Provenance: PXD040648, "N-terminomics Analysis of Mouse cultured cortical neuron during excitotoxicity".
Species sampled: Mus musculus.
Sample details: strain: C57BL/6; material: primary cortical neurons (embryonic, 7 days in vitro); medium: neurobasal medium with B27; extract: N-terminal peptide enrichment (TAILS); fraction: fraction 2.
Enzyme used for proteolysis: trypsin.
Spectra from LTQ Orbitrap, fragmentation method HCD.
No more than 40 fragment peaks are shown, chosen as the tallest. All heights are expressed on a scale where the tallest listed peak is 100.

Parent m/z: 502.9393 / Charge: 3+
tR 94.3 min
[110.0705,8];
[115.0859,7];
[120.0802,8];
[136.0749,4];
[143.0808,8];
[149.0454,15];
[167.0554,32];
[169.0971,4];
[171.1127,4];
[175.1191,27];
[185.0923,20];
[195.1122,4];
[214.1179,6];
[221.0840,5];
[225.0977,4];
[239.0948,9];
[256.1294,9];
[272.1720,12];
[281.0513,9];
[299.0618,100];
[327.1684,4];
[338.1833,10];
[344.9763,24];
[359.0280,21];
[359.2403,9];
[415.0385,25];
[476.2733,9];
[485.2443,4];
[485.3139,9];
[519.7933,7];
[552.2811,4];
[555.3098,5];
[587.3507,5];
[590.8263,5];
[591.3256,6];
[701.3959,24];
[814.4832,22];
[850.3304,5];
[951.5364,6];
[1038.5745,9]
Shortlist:
* [Acetyl]-AAAAAASHLNLDALR (99%)
Mods: acetylation on the N-terminus | Formula: C64H107N21O21 | Mass error: +0.7 ppm | Intensity explained: 38% | Cleavages seen: 11 of 14 | From protein: E3 ubiquitin-protein ligase TRIM32 (Trim32, Q8CH72) | Residues: 2-16 | Protein's organism: Mus musculus | Precursor neutral mass: 1505.796 Da | Residues the ladder does not order: A1-A2, L11-D12, A13-L14
Fragment assignments: 110.07: immonium H, 175.12: y1, 185.09: b2, 214.12: internal AAA, 256.13: b3, 327.17: b4, 338.18: internal SHL, 359.24: y3, 476.27: y8^2, 519.79: y9^2, 555.31: y10^2, 587.35: y5, 590.83: y11^2, 591.33: y11^2 isotope, 701.40: y6, 814.48: y7, 951.54: y8, 1038.57: y9